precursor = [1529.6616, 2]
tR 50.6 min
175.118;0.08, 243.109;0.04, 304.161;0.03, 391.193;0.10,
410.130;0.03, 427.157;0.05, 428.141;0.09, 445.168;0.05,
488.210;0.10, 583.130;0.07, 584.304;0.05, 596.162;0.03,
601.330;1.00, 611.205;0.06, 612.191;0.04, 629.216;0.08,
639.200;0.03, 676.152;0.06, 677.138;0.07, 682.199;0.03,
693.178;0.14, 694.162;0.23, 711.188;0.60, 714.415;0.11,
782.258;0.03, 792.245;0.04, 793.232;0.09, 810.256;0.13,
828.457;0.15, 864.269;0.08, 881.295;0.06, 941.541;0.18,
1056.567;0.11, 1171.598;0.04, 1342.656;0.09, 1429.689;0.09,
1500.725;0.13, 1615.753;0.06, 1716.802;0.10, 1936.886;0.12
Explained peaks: y1 (175.118) | b2 (243.109) | y2 (304.161) | y3 (391.193) | b4-H2O (427.157) | b4-NH3 (428.141) | b4 (445.168) | y5-NH3 (584.304) | b5 (596.162) | y5 (601.330) | b6-H2O (693.178) | b6-NH3 (694.162) | b6 (711.188) | y6 (714.415) | a7 (782.258) | b7-H2O (792.245) | b7-NH3 (793.232) | b7 (810.256) | y7 (828.457) | b8-NH3 (864.269) | b8 (881.295) | y8 (941.541) | y9 (1056.567) | y10 (1171.598) | y12 (1342.656) | y13 (1429.689) | y14 (1500.725) | y15 (1615.753) | y16 (1716.802) | y18 (1936.886)
Putative peptide: QNSDC[Trioxidation]DVAIQGYTDASGNDDINIPLSER
Estimated confidence: 90%
Other possibilities: -
Chemical formula: C122H192N36O54S
Theoretical neutral mass: 3057.3105 Da
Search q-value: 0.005
Observed mass: 3057.309 Da
Order not shown by the fragments: Q1-N2, S3-D4, I9-Q10, G11-Y12, G17-N18, P24-L25

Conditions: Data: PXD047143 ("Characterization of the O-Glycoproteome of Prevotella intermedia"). Sample source (organism): Prevotella intermedia ATCC 25611 = DSM 20706. Recorded for this sample: strain: ATCC 25611. The protease here was trypsin. Instrument | Orbitrap Fusion Lumos.